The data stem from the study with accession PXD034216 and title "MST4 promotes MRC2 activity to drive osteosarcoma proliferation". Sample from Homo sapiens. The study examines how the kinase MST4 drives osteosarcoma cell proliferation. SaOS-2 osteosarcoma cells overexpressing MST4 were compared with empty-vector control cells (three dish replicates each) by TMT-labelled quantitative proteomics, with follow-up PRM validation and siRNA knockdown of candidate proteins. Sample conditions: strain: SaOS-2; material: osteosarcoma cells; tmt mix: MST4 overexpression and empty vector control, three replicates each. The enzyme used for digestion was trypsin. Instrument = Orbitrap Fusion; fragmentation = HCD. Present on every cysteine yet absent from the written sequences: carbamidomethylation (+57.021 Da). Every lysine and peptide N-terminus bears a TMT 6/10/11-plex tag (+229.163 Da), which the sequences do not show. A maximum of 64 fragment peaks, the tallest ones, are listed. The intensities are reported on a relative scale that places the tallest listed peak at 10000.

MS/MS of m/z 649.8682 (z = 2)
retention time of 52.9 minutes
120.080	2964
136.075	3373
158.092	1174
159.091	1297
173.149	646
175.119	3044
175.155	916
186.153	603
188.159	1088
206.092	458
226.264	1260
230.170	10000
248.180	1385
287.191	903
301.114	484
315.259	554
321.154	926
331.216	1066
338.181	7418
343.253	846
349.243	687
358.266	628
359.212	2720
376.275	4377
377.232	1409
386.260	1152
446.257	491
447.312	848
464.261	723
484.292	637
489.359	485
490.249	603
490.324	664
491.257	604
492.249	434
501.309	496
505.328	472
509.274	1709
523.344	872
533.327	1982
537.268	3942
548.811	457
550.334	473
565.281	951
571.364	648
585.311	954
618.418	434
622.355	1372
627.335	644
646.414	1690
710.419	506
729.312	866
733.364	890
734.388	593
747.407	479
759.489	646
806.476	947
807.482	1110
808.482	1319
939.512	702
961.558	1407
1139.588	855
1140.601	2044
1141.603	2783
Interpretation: GVFLLSDYR (very strong)
PTMs: only the fixed ones | Monoisotopic mass: 1297.7233 Da | Precursor error: -1.1 ppm | Explained intensity: 43% | Bond coverage: 7 of 8 | Source protein: E3 ubiquitin-protein ligase CHFR (CHFR, Q96EP1) | Organism: Homo sapiens | Neutral mass: 1297.722 Da
Fragment assignments: 175.119 -> y1 | 338.181 -> y2 | 287.191 -> b1 | 386.260 -> b2 | 533.327 -> b3 | 646.414 -> b4 | 759.489 -> b5 | 961.558 -> b7 | 158.092 -> y1-17 | 321.154 -> y2-17 | 358.266 -> a2 | 505.328 -> a3 | 618.418 -> a4 | 120.080 -> immonium F | 136.075 -> immonium Y | 230.170 -> tag ion